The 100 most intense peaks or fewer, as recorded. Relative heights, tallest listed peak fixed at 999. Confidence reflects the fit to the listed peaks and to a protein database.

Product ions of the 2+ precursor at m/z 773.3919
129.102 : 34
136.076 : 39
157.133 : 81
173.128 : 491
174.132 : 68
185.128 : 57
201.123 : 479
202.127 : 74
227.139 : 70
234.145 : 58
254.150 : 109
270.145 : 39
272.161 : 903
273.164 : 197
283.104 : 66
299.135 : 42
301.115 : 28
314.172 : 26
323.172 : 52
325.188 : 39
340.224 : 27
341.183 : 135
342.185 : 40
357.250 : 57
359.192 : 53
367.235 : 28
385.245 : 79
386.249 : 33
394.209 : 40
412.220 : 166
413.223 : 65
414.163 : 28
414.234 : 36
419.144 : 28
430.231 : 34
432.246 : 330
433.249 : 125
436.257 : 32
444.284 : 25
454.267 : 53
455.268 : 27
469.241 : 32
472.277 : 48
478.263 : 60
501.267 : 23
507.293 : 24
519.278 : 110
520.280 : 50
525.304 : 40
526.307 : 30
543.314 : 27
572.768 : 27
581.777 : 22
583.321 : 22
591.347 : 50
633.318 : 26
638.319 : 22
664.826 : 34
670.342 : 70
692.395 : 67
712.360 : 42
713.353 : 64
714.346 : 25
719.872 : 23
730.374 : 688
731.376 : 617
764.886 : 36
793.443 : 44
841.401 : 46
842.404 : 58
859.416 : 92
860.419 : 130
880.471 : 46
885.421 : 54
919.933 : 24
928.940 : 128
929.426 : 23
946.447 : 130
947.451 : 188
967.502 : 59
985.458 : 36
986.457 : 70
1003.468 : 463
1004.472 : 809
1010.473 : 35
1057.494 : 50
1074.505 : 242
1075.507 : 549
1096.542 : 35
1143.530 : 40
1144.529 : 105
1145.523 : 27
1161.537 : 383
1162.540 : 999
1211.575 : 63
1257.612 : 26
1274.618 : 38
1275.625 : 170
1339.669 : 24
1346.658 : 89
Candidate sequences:
1) SLALSAGSEPNSPTSK	very strong, 99%
Molecular formula: C64H108N18O26
Calculated mass: 1544.7682 Da
Precursor error: +0.7 ppm
Matched intensity: 56%
Peak assignments: y(1)-H2O (129.102); LA-CO internal (157.133); a(2) (173.128); a(2) isotope (174.132); LA internal (185.128); b(2) (201.123); b(2) isotope (202.127); y(2) (234.145); b(3)-H2O (254.150); b(3) (272.161); b(3) isotope (273.164); PNS internal (299.135); a(4) (357.250); b(4)-H2O (367.235); b(4) (385.245); b(4) isotope (386.249); y(4)-H2O (414.234); y(4) (432.246); y(4) isotope (433.249); a(5) (444.284); b(5)-H2O (454.267); b(5)-H2O isotope (455.268); b(5) (472.277); y(5)-H2O (501.267); y(5) (519.278); y(5) isotope (520.280); b(6)-H2O (525.304); b(6) (543.314); y(6) (633.318); y(14)-NH3++ (664.826); y(7)-H2O (712.360); y(7)-NH3 (713.353); y(7) (730.374); y(7) isotope (731.376); y(8)-H2O (841.401); y(8) (859.416); y(9)-NH3 (929.426); y(9) (946.447); y(10)-H2O (985.458); y(10) (1003.468); b(11)-NH3 (1010.473); y(11) (1074.505); y(12)-H2O (1143.530); y(12) (1161.537); y(13) (1274.618)

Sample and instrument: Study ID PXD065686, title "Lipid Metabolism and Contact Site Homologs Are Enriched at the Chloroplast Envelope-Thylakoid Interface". Taxonomy: Lathyrus oleraceus. Recorded for this sample: material: chloroplast membrane fraction; extract: sucrose gradient membrane fraction, in-gel tryptic digest. Proteolysis: trypsin. Note that the instrument was Orbitrap Eclipse.